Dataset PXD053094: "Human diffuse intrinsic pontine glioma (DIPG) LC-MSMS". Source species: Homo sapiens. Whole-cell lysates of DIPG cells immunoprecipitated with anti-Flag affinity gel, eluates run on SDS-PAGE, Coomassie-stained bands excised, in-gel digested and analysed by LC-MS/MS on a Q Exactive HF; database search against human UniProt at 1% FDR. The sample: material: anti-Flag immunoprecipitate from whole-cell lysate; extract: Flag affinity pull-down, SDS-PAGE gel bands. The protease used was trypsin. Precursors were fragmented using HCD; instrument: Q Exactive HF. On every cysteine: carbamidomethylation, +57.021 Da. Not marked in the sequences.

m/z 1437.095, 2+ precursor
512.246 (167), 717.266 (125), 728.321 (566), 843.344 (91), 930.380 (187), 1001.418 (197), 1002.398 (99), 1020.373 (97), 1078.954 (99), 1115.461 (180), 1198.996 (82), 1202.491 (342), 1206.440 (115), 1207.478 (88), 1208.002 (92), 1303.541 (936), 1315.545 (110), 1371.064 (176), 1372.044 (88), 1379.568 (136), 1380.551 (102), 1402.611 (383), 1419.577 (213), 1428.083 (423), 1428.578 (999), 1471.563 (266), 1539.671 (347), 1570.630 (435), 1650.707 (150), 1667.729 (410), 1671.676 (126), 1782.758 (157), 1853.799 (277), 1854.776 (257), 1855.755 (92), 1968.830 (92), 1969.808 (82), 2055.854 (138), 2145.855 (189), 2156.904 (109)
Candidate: DQSEQETSDADQHVTSNASDSESSYR [firm]
Modifications: none; Formula: C111H169N35O55; Explained intensity: 88%; Bonds covered: 18 of 25; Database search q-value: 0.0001; From protein: Isoform 2 of Disks large homolog 1 (DLG1, Q12959-2); Species: Homo sapiens; Neutral mass: 2872.175 Da; Residues the ladder does not order: S3-E6, S21-E22, S23-R26
Fragment matches:
ion	m/z
y4	512.246
b6	717.266
y6	728.321
y7	843.344
y8	930.380
y9	1001.418
b9	1020.373
y20 2+	1078.954
y10	1115.461
y22-NH3 2+	1198.996
y11	1202.491
b11	1206.440
y12	1303.541
y24 2+	1315.545
y25-NH3 2+	1371.064
y25 2+	1379.568
y13	1402.611
prec-H2O 2+	1428.083
prec-NH3 2+	1428.578
b13	1471.563
y14	1539.671
b14	1570.630
y15-NH3	1650.707
y15	1667.729
b15	1671.676
y16	1782.758
y17	1853.799
y18	1968.830
y19	2055.854
b20	2145.855
y20	2156.904